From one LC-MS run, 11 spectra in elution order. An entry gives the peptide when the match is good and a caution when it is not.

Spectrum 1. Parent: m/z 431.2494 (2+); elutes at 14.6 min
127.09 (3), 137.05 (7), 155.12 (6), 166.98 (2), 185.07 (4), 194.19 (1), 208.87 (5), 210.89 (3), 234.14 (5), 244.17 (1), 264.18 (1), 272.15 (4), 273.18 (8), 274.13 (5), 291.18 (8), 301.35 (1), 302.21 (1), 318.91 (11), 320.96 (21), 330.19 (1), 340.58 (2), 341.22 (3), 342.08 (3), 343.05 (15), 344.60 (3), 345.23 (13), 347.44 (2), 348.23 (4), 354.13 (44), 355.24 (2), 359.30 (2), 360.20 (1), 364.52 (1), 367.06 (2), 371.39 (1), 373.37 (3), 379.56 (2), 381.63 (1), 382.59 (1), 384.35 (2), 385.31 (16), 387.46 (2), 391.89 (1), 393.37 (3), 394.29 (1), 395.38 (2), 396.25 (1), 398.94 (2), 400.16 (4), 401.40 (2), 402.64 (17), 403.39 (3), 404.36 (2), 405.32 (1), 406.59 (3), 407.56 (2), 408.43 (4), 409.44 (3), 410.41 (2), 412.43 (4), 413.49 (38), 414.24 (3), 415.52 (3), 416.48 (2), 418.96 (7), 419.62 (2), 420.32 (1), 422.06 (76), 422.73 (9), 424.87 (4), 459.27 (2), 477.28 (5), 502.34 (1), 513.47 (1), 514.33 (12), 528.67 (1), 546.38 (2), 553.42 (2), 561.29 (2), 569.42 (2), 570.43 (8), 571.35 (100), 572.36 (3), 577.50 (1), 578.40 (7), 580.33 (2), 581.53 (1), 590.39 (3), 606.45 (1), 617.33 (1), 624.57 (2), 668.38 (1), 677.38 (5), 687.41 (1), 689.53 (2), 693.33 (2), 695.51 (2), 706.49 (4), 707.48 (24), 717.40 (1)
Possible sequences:
1. GPK[+8.0142]GELSR[+10.0083] (confidence 0.99)
Assigned peaks: y1 at 185.07 | y2 at 272.15 | y3 at 385.31 | y4 at 514.33 | y5 at 571.35 | y6 at 707.48 | y6^2+ at 354.13 | y7^2+ at 402.64 | b2 at 155.12 | b3 at 291.18 | b4 at 348.23 | b5 at 477.28 | b6 at 590.39 | b7 at 677.38 | y5-H2O at 553.42 | y6-H2O^2+ at 345.23 | b2-H2O at 137.05 | b3-H2O at 273.18 | a2 at 127.09 | p-H2O^2+ at 422.06

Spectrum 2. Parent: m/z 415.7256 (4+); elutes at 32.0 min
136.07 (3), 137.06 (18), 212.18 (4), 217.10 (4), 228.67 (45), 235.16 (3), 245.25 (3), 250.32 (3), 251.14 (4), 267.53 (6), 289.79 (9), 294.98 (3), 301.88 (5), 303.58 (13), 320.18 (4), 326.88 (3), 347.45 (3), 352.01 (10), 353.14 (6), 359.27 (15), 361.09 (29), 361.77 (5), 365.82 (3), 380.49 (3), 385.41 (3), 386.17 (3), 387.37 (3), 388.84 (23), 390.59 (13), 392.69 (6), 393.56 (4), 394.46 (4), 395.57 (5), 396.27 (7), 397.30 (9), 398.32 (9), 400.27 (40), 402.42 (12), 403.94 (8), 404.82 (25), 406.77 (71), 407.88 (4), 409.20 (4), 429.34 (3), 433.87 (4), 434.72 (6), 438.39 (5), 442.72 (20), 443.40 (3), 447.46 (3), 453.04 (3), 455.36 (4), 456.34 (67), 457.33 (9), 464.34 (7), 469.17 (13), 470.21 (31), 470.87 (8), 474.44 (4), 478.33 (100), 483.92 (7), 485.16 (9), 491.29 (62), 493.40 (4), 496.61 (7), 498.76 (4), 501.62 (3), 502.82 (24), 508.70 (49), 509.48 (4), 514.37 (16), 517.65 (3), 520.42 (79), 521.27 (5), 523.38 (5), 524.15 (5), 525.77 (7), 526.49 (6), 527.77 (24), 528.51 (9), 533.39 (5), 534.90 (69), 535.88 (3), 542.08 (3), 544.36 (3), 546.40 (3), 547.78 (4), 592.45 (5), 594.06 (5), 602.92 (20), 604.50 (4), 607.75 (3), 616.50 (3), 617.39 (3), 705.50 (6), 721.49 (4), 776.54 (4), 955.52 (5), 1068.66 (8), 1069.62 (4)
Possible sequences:
1. TSNR[+10.0083]HDYALK[+8.0142]PFGK[+8.0142] (confidence 0.99)
Assigned peaks: y2 at 212.18 | y3 at 359.27 | y4 at 456.34 | y4^2+ at 228.67 | y5 at 592.45 | y6 at 705.50 | y7 at 776.54 | y7^2+ at 388.84 | y8^2+ at 470.21 | y9^2+ at 527.77 | y12^3+ at 491.29 | y13^3+ at 520.42 | b5^2+ at 303.58 | b6 at 721.49 | b6^2+ at 361.09 | b7^2+ at 442.72 | b8 at 955.52 | b8^2+ at 478.33 | b9 at 1068.66 | b9^2+ at 534.90 | b10^2+ at 602.92 | b10^3+ at 402.42 | b13^3+ at 502.82 | y1-H2O at 137.06 | b4 or b8-H2O^2+ at 469.17 | imm. Y at 136.07 | y4 iso1 at 457.33 | b9 iso1 at 1069.62

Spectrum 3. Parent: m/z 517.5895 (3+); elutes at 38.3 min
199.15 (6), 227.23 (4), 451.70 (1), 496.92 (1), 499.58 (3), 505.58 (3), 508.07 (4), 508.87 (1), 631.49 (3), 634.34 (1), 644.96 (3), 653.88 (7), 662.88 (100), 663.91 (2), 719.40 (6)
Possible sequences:
1. LIGGC[+57.0215]C[+57.0215]GTTPEHIK[+8.0142] (confidence 0.90)
Assigned peaks: y5 at 631.49 | y12^2+ at 662.88 | y13^2+ at 719.40 | b2 at 227.23 | y12-H2O^2+ at 653.88 | a2 at 199.15

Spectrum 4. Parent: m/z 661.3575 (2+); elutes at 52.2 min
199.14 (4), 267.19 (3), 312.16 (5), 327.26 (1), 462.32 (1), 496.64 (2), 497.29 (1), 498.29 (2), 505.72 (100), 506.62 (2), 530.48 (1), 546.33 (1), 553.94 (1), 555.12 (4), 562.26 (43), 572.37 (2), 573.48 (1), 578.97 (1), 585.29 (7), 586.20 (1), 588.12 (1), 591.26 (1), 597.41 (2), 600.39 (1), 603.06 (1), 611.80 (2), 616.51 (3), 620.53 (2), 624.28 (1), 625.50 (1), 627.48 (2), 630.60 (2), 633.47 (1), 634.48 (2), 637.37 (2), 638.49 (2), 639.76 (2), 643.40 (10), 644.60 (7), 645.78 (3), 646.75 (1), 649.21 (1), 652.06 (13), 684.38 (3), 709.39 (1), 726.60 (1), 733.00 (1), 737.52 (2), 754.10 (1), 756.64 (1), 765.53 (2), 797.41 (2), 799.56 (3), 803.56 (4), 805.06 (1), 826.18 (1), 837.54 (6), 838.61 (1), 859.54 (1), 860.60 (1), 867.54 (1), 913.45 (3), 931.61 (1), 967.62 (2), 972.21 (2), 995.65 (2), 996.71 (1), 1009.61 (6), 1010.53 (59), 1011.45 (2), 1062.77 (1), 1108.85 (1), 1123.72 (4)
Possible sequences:
1. VVIPNDVSNQAR[+10.0083] (confidence 0.99)
Assigned peaks: y4 at 498.29 | y5 at 585.29 | y6 at 684.38 | y7 at 799.56 | y8 at 913.45 | y9 at 1010.53 | y9^2+ at 505.72 | y10 at 1123.72 | y10^2+ at 562.26 | b2 at 199.14 | b3 at 312.16 | b6 at 638.49 | p-H2O^2+ at 652.06 | y5 iso1 at 586.20 | y9 iso1 at 1011.45

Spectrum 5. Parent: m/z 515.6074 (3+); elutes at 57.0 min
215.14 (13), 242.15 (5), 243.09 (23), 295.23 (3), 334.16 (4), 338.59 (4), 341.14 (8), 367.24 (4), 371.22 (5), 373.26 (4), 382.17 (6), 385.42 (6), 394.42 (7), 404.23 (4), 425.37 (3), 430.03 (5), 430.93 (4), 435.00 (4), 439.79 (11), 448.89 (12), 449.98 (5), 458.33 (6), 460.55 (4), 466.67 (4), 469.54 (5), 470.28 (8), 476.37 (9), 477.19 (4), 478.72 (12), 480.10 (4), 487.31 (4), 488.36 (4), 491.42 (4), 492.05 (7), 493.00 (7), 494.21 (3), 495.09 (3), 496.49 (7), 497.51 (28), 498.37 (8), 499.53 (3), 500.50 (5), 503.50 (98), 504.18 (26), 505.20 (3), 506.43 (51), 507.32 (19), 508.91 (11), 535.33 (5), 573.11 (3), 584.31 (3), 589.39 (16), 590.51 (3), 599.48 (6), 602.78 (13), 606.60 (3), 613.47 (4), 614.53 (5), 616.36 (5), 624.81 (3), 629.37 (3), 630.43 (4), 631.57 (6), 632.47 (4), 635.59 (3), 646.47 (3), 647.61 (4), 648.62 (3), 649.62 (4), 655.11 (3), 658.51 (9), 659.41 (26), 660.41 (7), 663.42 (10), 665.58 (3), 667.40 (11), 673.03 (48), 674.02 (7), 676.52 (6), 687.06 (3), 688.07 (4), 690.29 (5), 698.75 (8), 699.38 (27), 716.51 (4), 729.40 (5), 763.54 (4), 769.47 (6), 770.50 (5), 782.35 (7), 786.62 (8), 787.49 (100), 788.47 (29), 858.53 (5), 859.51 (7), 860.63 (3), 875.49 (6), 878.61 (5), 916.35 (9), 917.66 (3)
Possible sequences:
1. IR[+10.0083]PVISSDYYGK[+8.0142]E (confidence 0.99)
Assigned peaks: y3 at 341.14 | y4 at 504.18 | y5 at 667.40 | y6 at 782.35 | y8^2+ at 478.72 | b4 at 476.37 | b5 at 589.39 | b6 at 676.52 | b7 at 763.54 | b8 at 878.61 | b8^2+ at 439.79 | b10^2+ at 602.78 | b12^2+ at 699.38 | b4 iso1 at 477.19 | y4 iso1 at 505.20 | b5 iso1 at 590.51

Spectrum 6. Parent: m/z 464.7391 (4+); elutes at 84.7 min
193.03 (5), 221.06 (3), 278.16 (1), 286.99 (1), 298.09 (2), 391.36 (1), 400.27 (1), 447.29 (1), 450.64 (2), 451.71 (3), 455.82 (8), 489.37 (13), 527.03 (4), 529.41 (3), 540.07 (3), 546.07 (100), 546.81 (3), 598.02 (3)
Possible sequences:
1. GYGIINHTFEEFR[+10.0083]PR[+10.0083] (confidence 0.75)
Assigned peaks: y10^3+ at 451.71 | y11^3+ at 489.37 | y13^3+ at 546.07 | b2 at 221.06 | b3 at 278.16 | a2 at 193.03

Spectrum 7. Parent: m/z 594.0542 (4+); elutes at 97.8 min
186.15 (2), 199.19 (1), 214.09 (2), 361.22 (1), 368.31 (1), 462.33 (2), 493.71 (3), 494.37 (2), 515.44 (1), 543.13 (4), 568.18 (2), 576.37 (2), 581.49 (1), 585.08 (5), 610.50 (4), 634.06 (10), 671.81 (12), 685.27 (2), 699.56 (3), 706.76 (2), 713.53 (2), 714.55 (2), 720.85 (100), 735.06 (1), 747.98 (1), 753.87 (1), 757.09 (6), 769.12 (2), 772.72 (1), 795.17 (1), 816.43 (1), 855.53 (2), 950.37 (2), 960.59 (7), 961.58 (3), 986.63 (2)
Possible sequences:
1. NVFLASDPDR[+10.0083]EGEAIAWHLSK[+8.0142] (confidence 0.85)
Assigned peaks: y14^3+ at 543.13 | y16^3+ at 610.50 | y17^3+ at 634.06 | y18^3+ at 671.81 | b13^2+ or y19^3+ at 720.85

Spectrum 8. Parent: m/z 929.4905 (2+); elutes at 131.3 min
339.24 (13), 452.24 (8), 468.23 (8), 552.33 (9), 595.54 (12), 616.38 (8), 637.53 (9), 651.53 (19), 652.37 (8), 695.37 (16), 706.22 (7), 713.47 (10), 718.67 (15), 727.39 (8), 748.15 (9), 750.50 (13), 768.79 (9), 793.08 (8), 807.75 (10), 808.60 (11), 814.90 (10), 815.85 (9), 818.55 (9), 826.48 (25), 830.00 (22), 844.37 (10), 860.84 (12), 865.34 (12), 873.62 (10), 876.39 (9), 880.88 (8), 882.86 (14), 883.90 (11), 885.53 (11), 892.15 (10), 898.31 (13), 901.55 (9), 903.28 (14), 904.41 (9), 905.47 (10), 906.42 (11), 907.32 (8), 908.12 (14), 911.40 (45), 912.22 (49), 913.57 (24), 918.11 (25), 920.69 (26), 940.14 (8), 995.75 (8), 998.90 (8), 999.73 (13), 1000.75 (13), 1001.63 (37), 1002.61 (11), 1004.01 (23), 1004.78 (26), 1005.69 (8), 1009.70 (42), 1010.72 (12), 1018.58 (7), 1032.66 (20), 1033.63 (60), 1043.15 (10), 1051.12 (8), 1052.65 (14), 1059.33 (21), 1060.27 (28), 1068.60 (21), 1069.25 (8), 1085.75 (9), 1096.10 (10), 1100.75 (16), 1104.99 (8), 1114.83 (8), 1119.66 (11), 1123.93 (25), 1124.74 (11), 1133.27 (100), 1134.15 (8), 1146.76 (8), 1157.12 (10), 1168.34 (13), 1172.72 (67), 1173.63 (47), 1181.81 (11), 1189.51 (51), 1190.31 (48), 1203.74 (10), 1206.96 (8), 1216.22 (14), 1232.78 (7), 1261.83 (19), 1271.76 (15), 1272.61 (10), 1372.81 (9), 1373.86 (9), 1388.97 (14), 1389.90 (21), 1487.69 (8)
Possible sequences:
1. QEIDTVYSGDIAAAVGLK[+8.0142] (confidence 0.40)
Assigned peaks: y7 at 637.53 | y8 at 750.50 | y11 at 1009.70 | y12 at 1172.72 | y13 at 1271.76 | y14 at 1372.81 | y15 at 1487.69 | b4-H2O at 468.23 | y9 or y17^2+ at 865.34 | p-H2O^2+ at 920.69 | y11 iso1 at 1010.72 | y12 iso1 at 1173.63 | y13 iso1 at 1272.61 | y14 iso1 at 1373.86

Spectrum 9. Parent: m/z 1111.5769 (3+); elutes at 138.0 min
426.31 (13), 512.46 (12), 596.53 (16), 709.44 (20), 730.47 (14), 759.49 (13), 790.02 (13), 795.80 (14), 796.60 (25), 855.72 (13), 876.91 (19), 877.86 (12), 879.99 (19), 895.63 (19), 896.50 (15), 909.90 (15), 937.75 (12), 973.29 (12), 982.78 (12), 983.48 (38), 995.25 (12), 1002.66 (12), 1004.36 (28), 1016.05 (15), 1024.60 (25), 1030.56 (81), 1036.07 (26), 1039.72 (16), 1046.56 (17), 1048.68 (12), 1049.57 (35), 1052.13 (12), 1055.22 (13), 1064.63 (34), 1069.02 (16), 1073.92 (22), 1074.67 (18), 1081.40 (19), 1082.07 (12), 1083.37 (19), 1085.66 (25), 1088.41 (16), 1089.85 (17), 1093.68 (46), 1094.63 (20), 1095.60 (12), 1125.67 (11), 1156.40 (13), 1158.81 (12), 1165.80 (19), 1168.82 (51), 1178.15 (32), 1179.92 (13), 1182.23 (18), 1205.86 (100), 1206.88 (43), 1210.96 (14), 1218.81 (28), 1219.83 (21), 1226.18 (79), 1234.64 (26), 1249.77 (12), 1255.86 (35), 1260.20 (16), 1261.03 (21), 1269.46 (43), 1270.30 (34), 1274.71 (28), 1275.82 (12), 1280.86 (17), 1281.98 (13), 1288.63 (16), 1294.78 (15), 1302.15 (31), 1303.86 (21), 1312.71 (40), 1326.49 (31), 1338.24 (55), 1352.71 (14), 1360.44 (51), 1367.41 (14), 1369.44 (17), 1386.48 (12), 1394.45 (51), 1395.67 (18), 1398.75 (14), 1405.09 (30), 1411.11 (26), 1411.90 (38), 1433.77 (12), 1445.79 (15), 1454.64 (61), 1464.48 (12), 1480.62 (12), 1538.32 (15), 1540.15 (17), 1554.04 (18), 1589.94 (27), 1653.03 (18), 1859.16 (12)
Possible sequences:
1. K[+8.0142]GAYTVYGSEETPEFLLLASGSEVSLAVEAAK[+8.0142] (confidence 0.90)
Assigned peaks: y4 at 426.31 | y6 at 596.53 | y7 at 709.44 | y8 at 796.60 | y9 at 895.63 | y10 at 1024.60 | y12 at 1168.82 | y13 at 1255.86 | b10 at 1064.63 | b12 at 1294.78 | b18^2+ at 1004.36 | b19^2+ at 1039.72 | b20^2+ at 1083.37 | b24^2+ at 1269.46 | b25^2+ at 1312.71 | b26^2+ at 1369.44 | b27^2+ at 1405.09 | b28^2+ at 1454.64 | b10-H2O at 1046.56 | b18-H2O^2+ at 995.25 | b26-H2O^2+ at 1360.44 | b31^2+ or y31-H2O^2+ at 1589.94

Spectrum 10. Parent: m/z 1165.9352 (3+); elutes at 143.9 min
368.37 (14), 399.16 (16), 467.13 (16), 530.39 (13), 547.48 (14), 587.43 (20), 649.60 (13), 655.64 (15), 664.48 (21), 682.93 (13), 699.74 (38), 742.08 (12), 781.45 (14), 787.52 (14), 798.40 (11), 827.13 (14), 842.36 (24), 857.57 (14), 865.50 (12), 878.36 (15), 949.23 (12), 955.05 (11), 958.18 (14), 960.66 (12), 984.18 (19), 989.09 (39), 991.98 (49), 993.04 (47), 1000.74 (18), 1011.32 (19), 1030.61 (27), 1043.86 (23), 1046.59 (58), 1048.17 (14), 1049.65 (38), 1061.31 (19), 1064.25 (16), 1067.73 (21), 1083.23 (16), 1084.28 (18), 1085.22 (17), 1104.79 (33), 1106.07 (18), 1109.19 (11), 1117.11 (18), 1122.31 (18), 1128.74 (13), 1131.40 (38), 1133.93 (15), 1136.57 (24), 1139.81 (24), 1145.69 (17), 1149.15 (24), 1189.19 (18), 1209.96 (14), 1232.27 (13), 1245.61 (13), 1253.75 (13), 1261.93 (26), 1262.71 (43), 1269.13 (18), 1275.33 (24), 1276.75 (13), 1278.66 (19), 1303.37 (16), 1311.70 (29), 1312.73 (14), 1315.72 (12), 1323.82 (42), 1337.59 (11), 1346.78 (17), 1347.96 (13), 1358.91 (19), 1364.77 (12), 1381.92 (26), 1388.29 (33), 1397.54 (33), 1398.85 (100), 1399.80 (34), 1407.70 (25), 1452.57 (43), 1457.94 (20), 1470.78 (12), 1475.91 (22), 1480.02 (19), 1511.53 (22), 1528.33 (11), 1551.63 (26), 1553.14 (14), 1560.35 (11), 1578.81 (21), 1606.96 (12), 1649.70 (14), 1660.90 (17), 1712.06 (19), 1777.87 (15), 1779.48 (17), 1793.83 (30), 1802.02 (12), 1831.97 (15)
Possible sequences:
1. TGSFEIVQQLDGEAPDILAIPVGNAGNITAYWK[+8.0142] (confidence 0.50)
Assigned peaks: y8 at 960.66 | y10 at 1145.69 | y13 at 1398.85 | y13^2+ at 699.74 | y19^2+ at 1011.32 | y20^2+ at 1046.59 | y22^2+ at 1139.81 | y24^2+ at 1253.75 | y26^2+ at 1381.92 | b20^2+ at 1049.65 | b19-H2O^2+ at 984.18 | b29-H2O^2+ at 1452.57 | y13 iso1 at 1399.80

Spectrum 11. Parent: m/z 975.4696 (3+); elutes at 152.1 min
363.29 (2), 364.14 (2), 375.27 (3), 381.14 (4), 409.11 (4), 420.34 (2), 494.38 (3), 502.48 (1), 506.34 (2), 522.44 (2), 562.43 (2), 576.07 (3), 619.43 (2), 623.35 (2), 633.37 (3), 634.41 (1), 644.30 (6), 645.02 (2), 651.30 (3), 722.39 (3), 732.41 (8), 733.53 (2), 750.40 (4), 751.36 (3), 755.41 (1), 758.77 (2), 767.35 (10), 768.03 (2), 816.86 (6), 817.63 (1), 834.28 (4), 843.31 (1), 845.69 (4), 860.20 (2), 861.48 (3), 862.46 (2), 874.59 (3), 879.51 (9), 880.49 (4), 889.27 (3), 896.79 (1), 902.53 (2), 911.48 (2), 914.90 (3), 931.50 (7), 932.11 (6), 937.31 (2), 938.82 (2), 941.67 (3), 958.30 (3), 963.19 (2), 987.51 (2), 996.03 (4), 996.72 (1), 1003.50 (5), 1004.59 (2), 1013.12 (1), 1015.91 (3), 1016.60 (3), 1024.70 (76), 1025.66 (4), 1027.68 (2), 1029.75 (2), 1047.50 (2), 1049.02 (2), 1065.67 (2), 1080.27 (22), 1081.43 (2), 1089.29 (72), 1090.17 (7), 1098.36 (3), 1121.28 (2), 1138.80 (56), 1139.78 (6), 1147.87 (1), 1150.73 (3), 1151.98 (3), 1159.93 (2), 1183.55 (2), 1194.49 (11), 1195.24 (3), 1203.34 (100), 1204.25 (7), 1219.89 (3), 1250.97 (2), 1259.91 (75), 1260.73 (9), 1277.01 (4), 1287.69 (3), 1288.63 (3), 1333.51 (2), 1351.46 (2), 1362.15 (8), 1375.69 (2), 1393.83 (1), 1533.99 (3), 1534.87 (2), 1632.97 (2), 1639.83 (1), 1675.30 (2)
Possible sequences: no peptide assigned

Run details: Sample origin: Staphylococcus aureus subsp. aureus str. Newman. Proteolysis was carried out with trypsin. Fragmentation method: CID. Expect fragment mass errors of up to 0.5 m/z.